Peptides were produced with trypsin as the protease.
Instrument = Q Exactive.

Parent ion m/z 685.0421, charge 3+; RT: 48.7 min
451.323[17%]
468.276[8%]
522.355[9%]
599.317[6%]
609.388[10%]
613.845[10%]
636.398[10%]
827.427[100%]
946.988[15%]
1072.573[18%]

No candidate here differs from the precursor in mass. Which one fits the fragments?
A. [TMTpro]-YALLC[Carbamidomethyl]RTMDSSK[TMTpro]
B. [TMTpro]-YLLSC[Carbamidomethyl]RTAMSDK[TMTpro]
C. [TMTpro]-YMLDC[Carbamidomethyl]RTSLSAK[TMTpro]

Answer: C ([TMTpro]-YMLDC[Carbamidomethyl]RTSLSAK[TMTpro]). b and y ions with a match: 2 for A, 2 for B and 7 for C.

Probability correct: 0.99
Assignments: 451.323: y1; 468.276: b1; 522.355: y2; 599.317: b2; 609.388: y3; 613.845: y8++; 827.427: b4